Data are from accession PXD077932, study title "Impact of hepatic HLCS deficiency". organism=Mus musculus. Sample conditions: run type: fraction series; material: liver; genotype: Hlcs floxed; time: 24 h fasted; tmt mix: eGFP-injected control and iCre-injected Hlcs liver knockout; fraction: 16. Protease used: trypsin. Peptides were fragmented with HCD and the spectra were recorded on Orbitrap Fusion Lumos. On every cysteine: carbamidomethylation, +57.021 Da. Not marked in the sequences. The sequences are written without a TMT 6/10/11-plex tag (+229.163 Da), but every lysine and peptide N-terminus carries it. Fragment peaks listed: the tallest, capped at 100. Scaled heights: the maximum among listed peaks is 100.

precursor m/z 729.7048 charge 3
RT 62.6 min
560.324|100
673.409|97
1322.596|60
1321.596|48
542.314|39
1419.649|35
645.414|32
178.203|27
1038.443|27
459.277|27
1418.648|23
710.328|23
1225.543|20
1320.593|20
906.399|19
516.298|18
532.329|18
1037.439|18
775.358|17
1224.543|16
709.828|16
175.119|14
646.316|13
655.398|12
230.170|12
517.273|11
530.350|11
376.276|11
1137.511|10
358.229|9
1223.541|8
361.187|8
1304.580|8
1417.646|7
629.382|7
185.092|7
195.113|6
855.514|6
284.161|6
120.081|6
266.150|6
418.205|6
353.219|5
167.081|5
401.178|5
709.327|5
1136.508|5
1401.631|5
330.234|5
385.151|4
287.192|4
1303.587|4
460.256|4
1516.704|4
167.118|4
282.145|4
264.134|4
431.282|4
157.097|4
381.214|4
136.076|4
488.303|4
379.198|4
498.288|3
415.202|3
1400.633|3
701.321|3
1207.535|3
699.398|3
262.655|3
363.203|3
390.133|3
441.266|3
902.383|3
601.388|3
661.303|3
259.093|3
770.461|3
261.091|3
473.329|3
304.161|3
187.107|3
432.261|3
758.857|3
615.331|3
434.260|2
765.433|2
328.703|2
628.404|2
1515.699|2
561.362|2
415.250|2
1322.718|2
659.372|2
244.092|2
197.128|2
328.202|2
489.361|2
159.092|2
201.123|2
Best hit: GATTLPPPSVMMEEVNER, high, 99%
Modifications: only the fixed ones
Molecular formula: C90[13C]4H156N23[15N]O31S2
Monoisotopic mass: 2186.0914 Da
Mass error: +0.5 ppm
Taxon: Mus musculus
Measured neutral mass: 2186.093 Da
Peak annotations: 175.119 y1, 304.161 y2, 418.205 y3, 517.273 y4, 646.316 y5, 775.358 y6, 906.399 y7, 1037.439 y8, 1136.508 y9, 1223.541 y10, 1320.593 y11, 1417.646 y12, 709.327 y12++, 287.192 b1, 358.229 b2, 459.277 b3, 560.324 b4, 673.409 b5, 770.461 b6, 401.178 y3-NH3, 441.266 b3-H2O, 542.314 b4-H2O, 655.398 b5-H2O, 330.234 a2, 431.282 a3, 532.329 a4, 645.414 a5, 157.097 PS-CO internal, 167.081 PS-H2O internal, 167.118 PP-CO internal, 185.092 PS internal, 187.107 SV internal, 195.113 PP internal, 244.092 NE internal, 259.093 EE internal, 261.091 ME internal, 264.134 PPS-H2O internal, 266.150 PSV-H2O internal, 282.145 PPS internal, 284.161 PSV internal, 379.198 PPPS internal, 381.214 PPSV internal, 390.133 MEE internal, 415.202 PSVM internal, 230.170 cleaved tag